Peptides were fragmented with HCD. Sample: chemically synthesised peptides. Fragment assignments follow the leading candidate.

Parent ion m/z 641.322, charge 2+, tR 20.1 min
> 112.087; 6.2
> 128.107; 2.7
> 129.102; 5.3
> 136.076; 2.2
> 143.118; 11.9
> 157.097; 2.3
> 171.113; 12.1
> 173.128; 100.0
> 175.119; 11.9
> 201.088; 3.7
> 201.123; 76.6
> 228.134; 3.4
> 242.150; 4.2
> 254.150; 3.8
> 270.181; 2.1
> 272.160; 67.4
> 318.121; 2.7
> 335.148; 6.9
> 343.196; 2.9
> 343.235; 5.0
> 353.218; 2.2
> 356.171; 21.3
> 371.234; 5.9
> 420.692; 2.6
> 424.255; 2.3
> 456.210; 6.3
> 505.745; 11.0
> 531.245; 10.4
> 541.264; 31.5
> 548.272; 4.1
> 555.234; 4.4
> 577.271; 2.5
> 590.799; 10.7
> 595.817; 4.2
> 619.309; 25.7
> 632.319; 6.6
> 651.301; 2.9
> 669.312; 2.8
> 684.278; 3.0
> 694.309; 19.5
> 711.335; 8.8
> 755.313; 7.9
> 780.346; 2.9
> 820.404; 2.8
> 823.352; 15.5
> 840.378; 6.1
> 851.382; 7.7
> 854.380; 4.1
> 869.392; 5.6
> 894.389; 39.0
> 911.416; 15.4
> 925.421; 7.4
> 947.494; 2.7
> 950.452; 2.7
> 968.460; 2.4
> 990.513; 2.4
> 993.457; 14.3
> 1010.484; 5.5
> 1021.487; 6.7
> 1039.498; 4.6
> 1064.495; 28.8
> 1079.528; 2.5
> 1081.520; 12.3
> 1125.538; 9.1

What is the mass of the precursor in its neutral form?
Multiplying (m/z − 1.00728) by 2 gives a neutral mass of 1280.629 Da.

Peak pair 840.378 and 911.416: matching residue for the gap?
The separation is 71.038, consistent with alanine (A) at residue mass 71.037.

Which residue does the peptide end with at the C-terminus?
R (arginine).

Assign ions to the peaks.
175.119 y(1)+, 335.148 y(2)+, 548.272 y(4)+, 711.335 y(5)+, 356.171 y(5)++, 840.378 y(6)+, 420.692 y(6)++, 911.416 y(7)+, 456.210 y(7)++, 1010.484 y(8)+, 505.745 y(8)++, 1081.520 y(9)+, 541.264 y(9)++, 590.799 y(10)++, 201.123 b(2)+, 272.160 b(3)+, 947.494 b(9)+, 318.121 y(2)-NH3+, 531.245 y(4)-NH3+, 694.309 y(5)-NH3+, 823.352 y(6)-NH3+, 894.389 y(7)-NH3+, 993.457 y(8)-NH3+, 1064.495 y(9)-NH3+, 254.150 b(3)-H2O+, 353.218 b(4)-H2O+, 424.255 b(5)-H2O+, 173.128 a(2)+, 632.319 precursor-H2O++, 143.118 int VA-CO, 171.113 int VA, 201.088 int AE, 242.150 int AVA, 270.181 int VAV, 112.087 Imm-R-NH3, 136.076 Imm-Y

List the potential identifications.
TVAVAEYGRC(+57.02)R
Match confidence: 99%

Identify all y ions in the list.
y1, y2, y4, y5, y6, y7, y8, y9 and y10.